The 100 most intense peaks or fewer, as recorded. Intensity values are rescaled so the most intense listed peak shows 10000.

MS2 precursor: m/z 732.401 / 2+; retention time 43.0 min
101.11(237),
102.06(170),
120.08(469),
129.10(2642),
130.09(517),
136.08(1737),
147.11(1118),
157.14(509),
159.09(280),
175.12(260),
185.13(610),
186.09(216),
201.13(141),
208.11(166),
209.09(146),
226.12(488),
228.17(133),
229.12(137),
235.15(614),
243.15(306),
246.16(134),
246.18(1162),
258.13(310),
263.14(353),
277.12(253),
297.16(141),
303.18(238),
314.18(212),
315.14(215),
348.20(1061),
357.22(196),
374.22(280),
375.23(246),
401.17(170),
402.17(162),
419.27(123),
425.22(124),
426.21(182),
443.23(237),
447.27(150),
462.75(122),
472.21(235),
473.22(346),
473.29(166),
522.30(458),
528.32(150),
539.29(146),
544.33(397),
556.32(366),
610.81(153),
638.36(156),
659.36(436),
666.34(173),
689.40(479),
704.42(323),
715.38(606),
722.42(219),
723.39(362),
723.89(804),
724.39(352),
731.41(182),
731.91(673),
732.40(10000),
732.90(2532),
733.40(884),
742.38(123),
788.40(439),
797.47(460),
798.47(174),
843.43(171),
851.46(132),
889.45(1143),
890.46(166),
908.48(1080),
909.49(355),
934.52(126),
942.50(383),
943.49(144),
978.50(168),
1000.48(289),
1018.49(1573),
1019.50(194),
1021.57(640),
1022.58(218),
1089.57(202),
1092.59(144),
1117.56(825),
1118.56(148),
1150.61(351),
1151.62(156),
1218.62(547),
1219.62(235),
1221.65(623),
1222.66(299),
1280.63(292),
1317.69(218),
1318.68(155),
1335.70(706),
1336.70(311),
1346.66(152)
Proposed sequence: KNAEIGETVFEVK, firm
PTMs: none
Monoisotopic mass: 1462.7668 Da
Intensity explained: 63%
Backbone bonds with an ion: 12 of 12
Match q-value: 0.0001
Source protein: Sugar ABC transporter ATP-binding protein (RAK27_09705, A0AAW9JWE7)
Protein positions: 247-259
Species: Carnobacterium maltaromaticum
Residues whose order the peaks leave open: none
Annotation: 147.11 = y1 | 246.18 = y2 | 375.23 = y3 | 522.30 = y4 | 722.42 = y6 | 851.46 = y7 | 908.48 = y8 | 1021.57 = y9 | 1150.61 = y10 | 1221.65 = y11 | 1335.70 = y12 | 243.15 = b2 | 314.18 = b3 | 443.23 = b4 | 556.32 = b5 | 742.38 = b7 | 843.43 = b8 | 942.50 = b9 | 1089.57 = b10 | 1218.62 = b11 | 1317.69 = b12 | 129.10 = y1-H2O | 130.09 = y1-NH3 | 228.17 = y2-H2O | 226.12 = b2-NH3 | 297.16 = b3-NH3 | 425.22 = b4-H2O | 426.21 = b4-NH3 | 539.29 = b5-NH3 | 462.75 = b9-H2O++ | 101.11 = a1 | 528.32 = a5 | 723.39 = precursor-H2O++ | 723.89 = precursor-NH3++ | 732.40 = precursor++ | 315.14 = internal-NAE | 102.06 = imm E | 120.08 = imm F | 724.39 = precursor-NH3++ isotope | 732.90 = precursor++ isotope | 733.40 = precursor++ 2nd isotope | 909.49 = y8 isotope | 1022.58 = y9 isotope | 1151.62 = y10 isotope | 1219.62 = b11 isotope | 1222.66 = y11 isotope | 1318.68 = b12 isotope | 1336.70 = y12 isotope
Probably mixed in: ALYVETEDAVQAR (2+), giving 175.12 = y1 | 185.13 = b2 | 246.16 = y2 | 348.20 = b3 | 374.22 = y3 | 447.27 = b4 | 473.29 = y4 | 544.33 = y5 | 659.36 = y6 | 788.40 = y7 | 889.45 = y8 | 1018.49 = y9 | 1117.56 = y10 | 1280.63 = y11

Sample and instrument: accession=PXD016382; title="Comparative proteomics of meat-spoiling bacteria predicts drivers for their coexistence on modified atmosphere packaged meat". Sample details: material: bacterial cells; medium: meat simulation medium; time: exponential growth phase. Digested with trypsin. Instrument = Q Exactive HF-X; fragmentation = HCD.